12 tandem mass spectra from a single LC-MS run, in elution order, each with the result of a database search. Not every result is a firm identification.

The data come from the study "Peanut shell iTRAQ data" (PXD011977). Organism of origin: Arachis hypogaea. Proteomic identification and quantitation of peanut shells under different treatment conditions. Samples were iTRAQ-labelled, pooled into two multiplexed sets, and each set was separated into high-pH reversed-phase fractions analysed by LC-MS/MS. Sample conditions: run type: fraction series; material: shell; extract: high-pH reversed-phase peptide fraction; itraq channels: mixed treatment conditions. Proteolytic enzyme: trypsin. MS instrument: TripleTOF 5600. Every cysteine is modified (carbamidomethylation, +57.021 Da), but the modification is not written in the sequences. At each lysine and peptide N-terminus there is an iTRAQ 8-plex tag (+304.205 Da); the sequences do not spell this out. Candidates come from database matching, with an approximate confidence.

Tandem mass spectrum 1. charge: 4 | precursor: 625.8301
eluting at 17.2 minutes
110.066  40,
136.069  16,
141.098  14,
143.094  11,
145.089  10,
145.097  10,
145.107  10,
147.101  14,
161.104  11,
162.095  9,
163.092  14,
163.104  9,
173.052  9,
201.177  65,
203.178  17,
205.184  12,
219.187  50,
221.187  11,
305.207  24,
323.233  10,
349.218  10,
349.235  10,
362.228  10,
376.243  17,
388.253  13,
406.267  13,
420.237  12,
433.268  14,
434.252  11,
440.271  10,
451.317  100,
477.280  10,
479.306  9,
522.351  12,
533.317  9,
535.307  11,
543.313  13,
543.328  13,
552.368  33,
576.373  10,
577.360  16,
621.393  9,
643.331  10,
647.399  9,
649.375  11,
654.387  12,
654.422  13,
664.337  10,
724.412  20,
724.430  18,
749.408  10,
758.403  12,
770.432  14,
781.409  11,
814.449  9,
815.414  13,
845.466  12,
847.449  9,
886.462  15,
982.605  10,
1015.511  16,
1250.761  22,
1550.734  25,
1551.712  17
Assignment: TGGTHGAEFDGTDLIGN[Deamidated]TK
Match probability: 85%
Alternatives: other, 15%
Cleavages seen: 8 of 18
Peak labels: 406.267 [b1], 451.317 [y1], 533.317 [y7^2+], 552.368 [y2], 649.375 [y3-H2O], 724.412 [y4], 758.403 [b5], 886.462 [b7], 1015.511 [b8]

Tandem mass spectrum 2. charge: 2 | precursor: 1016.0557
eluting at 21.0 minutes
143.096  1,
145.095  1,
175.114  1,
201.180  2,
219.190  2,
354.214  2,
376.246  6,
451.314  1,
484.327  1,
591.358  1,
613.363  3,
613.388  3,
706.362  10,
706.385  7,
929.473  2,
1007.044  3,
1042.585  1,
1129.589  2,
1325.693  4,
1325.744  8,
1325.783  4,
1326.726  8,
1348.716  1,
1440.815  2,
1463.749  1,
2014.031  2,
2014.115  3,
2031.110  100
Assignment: ASQDPVSLSNDELPVR
Match probability: 90%
Cleavages seen: 6 of 15
Peak labels: 354.214 [y3-NH3], 376.246 [b1], 484.327 [y4], 613.363 [y5], 706.362 [b4], 929.473 [y8], 1007.044 [precursor-H2O^2+], 1129.589 [y10], 1325.693 [y12]

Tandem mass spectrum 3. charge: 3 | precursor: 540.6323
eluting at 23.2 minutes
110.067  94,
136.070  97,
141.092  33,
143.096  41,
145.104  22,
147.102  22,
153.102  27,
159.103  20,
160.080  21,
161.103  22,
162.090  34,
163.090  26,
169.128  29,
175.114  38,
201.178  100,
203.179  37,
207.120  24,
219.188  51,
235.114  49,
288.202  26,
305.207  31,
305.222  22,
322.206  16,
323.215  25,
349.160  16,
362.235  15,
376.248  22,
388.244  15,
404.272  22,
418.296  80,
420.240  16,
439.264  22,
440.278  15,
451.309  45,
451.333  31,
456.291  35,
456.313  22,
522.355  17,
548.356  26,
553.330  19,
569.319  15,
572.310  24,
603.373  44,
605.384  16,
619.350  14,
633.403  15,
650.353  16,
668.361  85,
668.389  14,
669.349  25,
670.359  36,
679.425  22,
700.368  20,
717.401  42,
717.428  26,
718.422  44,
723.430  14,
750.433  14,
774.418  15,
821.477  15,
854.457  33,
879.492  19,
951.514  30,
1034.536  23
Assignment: TFDPHNFPALR via the M+1 peak
Match probability: 99%
Cleavages seen: 6 of 10
Peak labels: 288.202 [y2], 439.264 [y4-NH3], 456.291 [y4], 553.330 [b2], 650.353 [b3-H2O], 668.361 [b3], 700.368 [y6-NH3], 717.401 [y6], 854.457 [y7], 951.514 [y8]

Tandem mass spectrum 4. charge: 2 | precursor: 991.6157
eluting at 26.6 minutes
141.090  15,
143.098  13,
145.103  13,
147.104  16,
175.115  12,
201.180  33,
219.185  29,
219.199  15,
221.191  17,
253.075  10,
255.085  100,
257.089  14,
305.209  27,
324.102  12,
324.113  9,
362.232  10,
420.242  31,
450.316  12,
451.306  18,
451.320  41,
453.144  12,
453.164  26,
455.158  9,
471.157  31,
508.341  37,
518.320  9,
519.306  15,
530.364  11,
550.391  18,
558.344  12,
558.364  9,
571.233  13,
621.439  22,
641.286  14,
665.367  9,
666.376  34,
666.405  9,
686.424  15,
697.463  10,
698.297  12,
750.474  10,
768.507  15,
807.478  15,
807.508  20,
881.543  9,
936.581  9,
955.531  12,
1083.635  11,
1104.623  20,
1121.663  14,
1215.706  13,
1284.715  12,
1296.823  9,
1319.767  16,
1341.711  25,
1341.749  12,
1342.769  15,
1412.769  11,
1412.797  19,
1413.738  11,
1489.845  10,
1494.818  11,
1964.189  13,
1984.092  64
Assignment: GPVQGGTTVIAFVK
Match probability: 90%
Cleavages seen: 7 of 13
Peak labels: 362.232 [b1], 451.320 [y1], 530.364 [a3], 550.391 [y2], 558.364 [b3], 686.424 [b4], 697.463 [y3], 768.507 [y4], 1083.635 [b9-H2O]

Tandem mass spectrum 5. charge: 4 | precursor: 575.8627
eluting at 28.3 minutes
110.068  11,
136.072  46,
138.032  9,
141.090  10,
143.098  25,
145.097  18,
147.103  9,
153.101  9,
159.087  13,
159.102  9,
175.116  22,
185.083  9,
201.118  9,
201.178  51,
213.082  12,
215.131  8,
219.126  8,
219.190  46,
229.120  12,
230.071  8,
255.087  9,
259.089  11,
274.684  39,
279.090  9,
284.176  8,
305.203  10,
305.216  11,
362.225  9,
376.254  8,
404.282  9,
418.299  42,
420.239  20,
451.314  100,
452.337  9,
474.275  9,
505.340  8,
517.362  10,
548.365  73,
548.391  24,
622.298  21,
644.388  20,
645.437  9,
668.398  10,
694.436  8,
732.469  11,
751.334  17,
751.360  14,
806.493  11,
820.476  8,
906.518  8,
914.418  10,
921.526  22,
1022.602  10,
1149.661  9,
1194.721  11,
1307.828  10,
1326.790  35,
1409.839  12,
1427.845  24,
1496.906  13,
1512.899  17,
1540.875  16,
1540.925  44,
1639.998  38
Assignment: IVQIEARPN[Deamidated]TLVLPK
Match probability: 75%
Alternatives: IVQIEARPNTLVLPK via the M+1 peak, 10%; IVQ[Deamidated]IEARPNTLVLPK, 5%
Peak labels, assuming the first: 274.684 [y2^2+], 418.299 [b1], 451.314 [y1], 517.362 [b2], 548.365 [y2], 820.476 [b12^2+], 1194.721 [b8-NH3], 1326.790 [b9], 1512.899 [a11], 1540.925 [b11], 1639.998 [b12]

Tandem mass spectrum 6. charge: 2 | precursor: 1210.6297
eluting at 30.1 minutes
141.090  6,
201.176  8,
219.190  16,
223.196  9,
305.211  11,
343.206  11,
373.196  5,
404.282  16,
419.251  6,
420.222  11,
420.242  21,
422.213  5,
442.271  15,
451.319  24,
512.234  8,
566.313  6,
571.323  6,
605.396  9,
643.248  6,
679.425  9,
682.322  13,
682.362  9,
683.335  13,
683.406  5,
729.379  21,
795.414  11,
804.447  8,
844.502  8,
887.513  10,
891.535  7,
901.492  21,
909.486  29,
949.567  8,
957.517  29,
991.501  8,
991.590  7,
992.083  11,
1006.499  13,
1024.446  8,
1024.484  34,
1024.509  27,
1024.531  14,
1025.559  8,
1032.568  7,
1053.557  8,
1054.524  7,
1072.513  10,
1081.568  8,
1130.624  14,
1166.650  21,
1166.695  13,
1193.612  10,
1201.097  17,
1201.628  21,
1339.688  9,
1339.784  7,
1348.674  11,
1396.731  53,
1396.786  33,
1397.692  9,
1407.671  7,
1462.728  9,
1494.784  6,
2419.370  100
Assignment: DFDLNN[Deamidated]GPGLDEVGTEVPAR
Match probability: 80%
Alternatives: other, 20%
Peak labels: 305.211 [intact tag], 343.206 [y3], 420.242 [b1], 442.271 [y4], 512.234 [PGLDE internal], 571.323 [y5], 682.322 [b3], 729.379 [y7], 795.414 [b4], 957.517 [y9], 1024.484 [b6], 1054.524 [y10-H2O], 1072.513 [y10], 1339.688 [y13], 1348.674 [b10], 1396.731 [y14]

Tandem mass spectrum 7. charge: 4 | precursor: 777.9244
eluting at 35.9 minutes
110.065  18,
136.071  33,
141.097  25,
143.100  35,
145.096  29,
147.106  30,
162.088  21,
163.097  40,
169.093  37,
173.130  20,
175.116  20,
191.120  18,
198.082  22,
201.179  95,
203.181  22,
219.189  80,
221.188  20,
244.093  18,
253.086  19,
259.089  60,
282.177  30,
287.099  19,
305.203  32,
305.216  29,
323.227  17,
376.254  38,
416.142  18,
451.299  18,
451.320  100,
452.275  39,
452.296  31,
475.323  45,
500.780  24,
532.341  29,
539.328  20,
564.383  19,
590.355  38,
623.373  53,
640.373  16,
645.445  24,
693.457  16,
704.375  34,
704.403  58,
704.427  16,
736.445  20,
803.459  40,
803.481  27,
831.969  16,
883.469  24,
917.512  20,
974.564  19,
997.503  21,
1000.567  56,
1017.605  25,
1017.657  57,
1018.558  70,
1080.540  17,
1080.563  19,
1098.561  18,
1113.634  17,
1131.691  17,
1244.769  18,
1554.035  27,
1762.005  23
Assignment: FSTNENTFTVGGSFAVDHLTQVK via the M+1 peak
Match probability: 90%
Cleavages seen: 10 of 22
Peak labels: 305.216 [intact tag], 451.320 [y1], 452.275 [b1], 539.328 [b2], 640.373 [b3], 704.375 [y17^3+], 803.459 [y12^2+], 831.969 [y13^2+], 883.469 [b5], 997.503 [b6], 1080.540 [b7-H2O], 1098.561 [b7], 1762.005 [y14]

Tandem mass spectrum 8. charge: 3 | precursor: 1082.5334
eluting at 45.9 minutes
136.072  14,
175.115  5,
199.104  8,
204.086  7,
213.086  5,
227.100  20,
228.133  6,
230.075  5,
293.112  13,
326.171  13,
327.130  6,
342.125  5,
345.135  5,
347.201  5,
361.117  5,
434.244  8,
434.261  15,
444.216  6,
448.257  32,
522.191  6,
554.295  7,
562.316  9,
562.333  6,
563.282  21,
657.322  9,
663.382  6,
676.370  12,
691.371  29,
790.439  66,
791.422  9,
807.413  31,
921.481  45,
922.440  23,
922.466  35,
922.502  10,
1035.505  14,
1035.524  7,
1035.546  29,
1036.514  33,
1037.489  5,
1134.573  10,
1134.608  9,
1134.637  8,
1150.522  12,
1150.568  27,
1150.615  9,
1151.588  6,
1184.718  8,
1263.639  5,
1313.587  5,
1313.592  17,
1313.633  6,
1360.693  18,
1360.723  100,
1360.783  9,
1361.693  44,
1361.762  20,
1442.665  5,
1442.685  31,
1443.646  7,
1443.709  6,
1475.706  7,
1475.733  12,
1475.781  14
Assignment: EQEVMN[Deamidated]NYEVQTDPEVLDMLDTATR
Match probability: 85%
Alternatives: EQEVMNN[Deamidated]YEVQTDPEVLDMLDTATR, 10%
Cleavages seen: 20 of 24
Peak labels, assuming the first: 347.201 [y3], 434.261 [b1], 444.216 [VQTD internal], 448.257 [y4], 522.191 [N[Deamidated]NYE internal], 562.316 [b2], 563.282 [y5], 676.370 [y6], 691.371 [b3], 790.439 [b4], 807.413 [y7], 921.481 [b5], 922.440 [y8], 1035.505 [y9], 1036.514 [b6], 1134.573 [y10], 1150.522 [b7], 1263.639 [y11], 1313.592 [b8], 1360.693 [y12], 1442.665 [b9], 1475.706 [y13]

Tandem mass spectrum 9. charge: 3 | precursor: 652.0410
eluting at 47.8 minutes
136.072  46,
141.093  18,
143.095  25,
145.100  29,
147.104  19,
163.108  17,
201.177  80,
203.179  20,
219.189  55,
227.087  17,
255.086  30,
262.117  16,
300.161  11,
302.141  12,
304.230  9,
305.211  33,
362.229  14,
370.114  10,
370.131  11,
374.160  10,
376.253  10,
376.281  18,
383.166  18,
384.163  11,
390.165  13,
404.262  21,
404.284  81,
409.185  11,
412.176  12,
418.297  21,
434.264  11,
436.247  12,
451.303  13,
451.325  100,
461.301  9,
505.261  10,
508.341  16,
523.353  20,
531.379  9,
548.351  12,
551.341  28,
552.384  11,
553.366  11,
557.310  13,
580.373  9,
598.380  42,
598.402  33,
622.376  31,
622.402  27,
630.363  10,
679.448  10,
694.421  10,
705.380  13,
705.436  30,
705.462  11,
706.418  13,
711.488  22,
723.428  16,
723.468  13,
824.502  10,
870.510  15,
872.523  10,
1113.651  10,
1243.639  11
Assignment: VFATFNEELFK via the M+1 peak
Match probability: 55%
Alternatives: VFATFN[Deamidated]EELFK, 35%; other, 10%
Peak labels, assuming the first: 305.211 [intact tag], 376.281 [a1], 404.284 [b1], 451.325 [y1], 523.353 [a2], 551.341 [b2], 580.373 [y2-H2O], 598.380 [y2], 622.376 [b3], 705.436 [b4-H2O], 723.428 [b4], 870.510 [b5]

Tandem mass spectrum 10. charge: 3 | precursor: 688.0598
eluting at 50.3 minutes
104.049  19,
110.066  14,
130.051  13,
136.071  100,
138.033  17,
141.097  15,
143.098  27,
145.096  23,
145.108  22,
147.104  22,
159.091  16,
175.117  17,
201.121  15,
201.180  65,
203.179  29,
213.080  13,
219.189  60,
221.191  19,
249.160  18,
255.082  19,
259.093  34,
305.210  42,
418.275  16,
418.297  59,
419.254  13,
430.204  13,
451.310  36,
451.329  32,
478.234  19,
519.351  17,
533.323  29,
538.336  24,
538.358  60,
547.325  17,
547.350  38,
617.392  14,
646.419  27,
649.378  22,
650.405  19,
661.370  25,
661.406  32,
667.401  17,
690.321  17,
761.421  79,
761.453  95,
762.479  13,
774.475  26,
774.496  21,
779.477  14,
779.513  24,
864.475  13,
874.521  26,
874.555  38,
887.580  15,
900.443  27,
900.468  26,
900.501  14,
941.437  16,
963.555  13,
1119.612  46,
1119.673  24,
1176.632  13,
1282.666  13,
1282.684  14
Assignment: IEVDLMNYLQ[Deamidated]SK
Match probability: 65%
Alternatives: IEVDLMNYLQSK via the M+1 peak, 20%
Peak labels, assuming the first: 418.297 [b1], 451.310 [y1], 519.351 [a2], 538.358 [y2], 646.419 [b3], 649.378 [y3-H2O], 667.401 [y3], 761.421 [b4], 762.479 [y4-H2O], 874.521 [b5], 1119.612 [b7], 1282.666 [b8]

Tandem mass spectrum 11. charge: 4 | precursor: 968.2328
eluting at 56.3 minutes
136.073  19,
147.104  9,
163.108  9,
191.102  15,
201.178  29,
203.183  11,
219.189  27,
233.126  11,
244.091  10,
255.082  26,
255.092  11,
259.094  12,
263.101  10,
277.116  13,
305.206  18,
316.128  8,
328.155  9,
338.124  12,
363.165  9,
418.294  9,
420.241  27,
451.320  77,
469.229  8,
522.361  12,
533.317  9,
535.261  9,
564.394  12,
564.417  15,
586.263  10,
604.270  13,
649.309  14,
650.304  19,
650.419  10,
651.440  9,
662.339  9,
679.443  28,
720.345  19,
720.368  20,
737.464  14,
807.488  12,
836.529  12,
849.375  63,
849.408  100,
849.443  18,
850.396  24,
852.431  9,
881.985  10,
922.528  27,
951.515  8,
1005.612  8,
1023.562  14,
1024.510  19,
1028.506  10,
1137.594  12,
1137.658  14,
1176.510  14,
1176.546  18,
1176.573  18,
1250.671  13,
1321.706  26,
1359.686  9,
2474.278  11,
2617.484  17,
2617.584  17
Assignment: DNDAEPTEFEETAAQYLFDLENTN[Deamidated]QDLK
Match probability: 85%
Alternatives: other, 15%
Cleavages seen: 12 of 27
Peak labels: 136.073 [imm(Y)], 363.165 [AQY internal], 420.241 [b1], 451.320 [y1], 564.394 [y2], 649.309 [b3], 679.443 [y3], 720.345 [b4], 807.488 [y4], 849.375 [b5], 922.528 [y5], 1023.562 [y6], 1137.594 [y7], 1176.546 [b8]

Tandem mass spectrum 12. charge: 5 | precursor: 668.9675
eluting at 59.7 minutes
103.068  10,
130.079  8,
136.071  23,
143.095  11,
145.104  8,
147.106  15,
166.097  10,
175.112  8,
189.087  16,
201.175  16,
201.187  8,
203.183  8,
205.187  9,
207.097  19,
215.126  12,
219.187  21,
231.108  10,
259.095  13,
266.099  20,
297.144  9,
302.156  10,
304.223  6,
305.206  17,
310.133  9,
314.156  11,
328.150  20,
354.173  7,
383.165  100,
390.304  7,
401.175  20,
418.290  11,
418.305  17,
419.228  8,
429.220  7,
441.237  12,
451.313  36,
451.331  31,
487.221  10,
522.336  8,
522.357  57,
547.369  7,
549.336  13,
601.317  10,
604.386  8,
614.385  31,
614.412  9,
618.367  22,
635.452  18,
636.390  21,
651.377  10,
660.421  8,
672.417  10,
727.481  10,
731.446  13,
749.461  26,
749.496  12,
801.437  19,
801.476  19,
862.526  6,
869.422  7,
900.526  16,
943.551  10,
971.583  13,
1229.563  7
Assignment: IMSLIDSGNIEPTELLADMDNQIAK via the M+1 peak
Match probability: 55%
Alternatives: IMSLIDSGN[Deamidated]IEPTELLADMDNQIAK, 20%; IMSLIDSGNIEPTELLADMDN[Deamidated]QIAK, 15%; other, 10%
Peak labels, assuming the first: 328.150 [EPT internal], 390.304 [a1], 418.290 [b1], 451.313 [y1], 522.357 [y2], 549.336 [b2], 618.367 [b3-H2O], 635.452 [y3], 731.446 [b4-H2O], 749.461 [b4], 862.526 [b5]